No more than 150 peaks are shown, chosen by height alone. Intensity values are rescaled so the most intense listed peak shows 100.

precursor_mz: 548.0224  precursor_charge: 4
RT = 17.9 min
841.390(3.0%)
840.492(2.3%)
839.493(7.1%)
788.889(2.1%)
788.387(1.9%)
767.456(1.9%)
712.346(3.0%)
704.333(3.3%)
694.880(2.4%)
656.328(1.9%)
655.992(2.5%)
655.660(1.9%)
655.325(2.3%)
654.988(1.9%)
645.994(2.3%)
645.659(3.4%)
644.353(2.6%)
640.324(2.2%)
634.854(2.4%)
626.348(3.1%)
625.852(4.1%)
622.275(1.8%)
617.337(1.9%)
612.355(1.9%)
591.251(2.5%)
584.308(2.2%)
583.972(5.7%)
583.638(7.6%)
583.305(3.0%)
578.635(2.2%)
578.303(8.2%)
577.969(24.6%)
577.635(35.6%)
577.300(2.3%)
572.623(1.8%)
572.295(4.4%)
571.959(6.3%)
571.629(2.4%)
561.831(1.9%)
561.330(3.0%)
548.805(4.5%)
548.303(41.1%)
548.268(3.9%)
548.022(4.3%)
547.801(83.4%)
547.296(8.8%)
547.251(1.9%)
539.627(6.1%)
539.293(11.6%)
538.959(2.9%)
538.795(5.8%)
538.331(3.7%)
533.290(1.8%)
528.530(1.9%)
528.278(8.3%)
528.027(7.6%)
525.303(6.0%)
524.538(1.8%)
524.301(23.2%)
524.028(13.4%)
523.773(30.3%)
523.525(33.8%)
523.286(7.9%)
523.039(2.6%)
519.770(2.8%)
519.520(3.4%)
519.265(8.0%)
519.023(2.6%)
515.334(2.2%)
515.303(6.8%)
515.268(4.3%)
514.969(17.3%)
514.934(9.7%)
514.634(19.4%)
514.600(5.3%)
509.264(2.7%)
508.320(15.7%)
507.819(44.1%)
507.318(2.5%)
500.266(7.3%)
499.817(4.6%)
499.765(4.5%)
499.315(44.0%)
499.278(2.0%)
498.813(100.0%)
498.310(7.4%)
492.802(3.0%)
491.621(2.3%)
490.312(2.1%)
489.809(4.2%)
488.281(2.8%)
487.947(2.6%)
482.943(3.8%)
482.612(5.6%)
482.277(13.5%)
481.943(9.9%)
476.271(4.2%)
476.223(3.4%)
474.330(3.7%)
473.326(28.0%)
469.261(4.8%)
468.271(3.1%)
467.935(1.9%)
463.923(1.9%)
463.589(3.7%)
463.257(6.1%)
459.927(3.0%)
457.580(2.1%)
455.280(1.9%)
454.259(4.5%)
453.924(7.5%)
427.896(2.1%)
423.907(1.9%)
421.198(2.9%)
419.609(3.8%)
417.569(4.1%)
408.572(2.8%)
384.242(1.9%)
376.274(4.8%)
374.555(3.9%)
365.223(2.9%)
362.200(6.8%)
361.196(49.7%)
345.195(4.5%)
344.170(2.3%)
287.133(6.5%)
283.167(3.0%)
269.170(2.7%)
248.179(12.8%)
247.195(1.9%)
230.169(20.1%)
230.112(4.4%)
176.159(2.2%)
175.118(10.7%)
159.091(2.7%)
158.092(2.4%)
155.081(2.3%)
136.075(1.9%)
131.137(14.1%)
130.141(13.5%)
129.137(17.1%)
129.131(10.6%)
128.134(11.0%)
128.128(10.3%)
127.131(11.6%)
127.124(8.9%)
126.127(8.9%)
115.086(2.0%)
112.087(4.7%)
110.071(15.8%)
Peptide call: (tmt)-DK(tmt)RGS(ph)HEHLDDWR, probability 99%
Modified residues: a TMT 6/10/11-plex tag on the N-terminus, a TMT 6/10/11-plex tag on K2 and phosphorylation on S5; Calculated mass: 2188.0581 Da; Intensity explained: 28%; Bonds covered: 7 of 12; Protein: Neurabin-1 (ppp1r9a, A0A8M3AVP7); Protein positions: 152-164; Protein's organism: Danio rerio; Precursor neutral mass: 2188.060 Da; Order not fixed by the main ion series: K2-E7
Annotation:
175.118	y1
361.196	y2
476.223	y3
591.251	y4
704.333	y5
841.390	y6
421.198	y6 2+
345.195	b1
158.092	y1-NH3
344.170	y2-NH3
492.802	b5-H3PO4 2+
561.330	b6-H3PO4 2+
625.852	b7-H3PO4 2+
523.525	prec-H3PO4 4+
548.022	prec 4+
110.071	immonium H
112.087	immonium R-NH3
159.091	immonium W
230.169	tag ion
126.127	reporter
127.124	reporter
127.131	reporter
128.128	reporter
128.134	reporter
129.131	reporter
129.137	reporter
130.141	reporter
131.137	reporter
362.200	y2 isotope
523.773	prec-H3PO4 4+ isotope
524.028	prec-H3PO4 4+ 2nd isotope
548.268	prec 4+ isotope
561.831	b6-H3PO4 2+ isotope
626.348	b7-H3PO4 2+ isotope

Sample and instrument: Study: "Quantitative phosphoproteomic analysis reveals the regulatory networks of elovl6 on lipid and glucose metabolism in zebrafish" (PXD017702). Organism(s): Danio rerio. Sample conditions: material: liver; extract: IMAC phosphopeptide enrichment; tmt mix: wild type and elovl6 knockout livers. The peptides result from digestion with trypsin. How were the spectra acquired? On Q Exactive Plus, using HCD.